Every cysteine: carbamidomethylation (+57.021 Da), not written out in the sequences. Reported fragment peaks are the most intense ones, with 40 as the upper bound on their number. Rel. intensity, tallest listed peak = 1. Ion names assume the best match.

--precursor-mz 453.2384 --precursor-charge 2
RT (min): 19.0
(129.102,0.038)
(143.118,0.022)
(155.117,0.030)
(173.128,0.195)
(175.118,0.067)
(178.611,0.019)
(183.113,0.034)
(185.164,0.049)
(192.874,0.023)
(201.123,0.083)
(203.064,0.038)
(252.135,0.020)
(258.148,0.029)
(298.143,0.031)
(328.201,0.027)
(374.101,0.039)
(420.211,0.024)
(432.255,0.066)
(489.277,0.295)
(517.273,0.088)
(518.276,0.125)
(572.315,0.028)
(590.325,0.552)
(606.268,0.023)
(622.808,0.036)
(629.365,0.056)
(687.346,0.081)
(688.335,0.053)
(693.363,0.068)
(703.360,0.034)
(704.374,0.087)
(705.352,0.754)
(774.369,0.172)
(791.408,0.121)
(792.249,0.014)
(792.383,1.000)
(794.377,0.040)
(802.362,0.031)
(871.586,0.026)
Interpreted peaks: y1 +R at 175.118 | y4 +SLG at 432.255 | y5 +G at 489.277 | y6 +T at 590.325 | y7 +D at 705.352 | y8 +S at 792.383 | b2 +LS at 201.123 | y3-NH3 at 328.201 | y6-H2O at 572.315 | y7-H2O at 687.346 | y8-H2O at 774.369 | b2-H2O at 183.113 | b3-H2O at 298.143 | a2 at 173.128 | int SD at 203.064
Candidate: LSDTGSLGR, 60% / LSTDGSLGR, 15%
These differ by one swap of neighbours.

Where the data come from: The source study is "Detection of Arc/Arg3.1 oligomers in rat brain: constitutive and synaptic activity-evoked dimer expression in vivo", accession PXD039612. The specimen is from Rattus norvegicus. The digesting enzyme was trypsin. How were the spectra acquired? On Orbitrap Exploris 480, using HCD.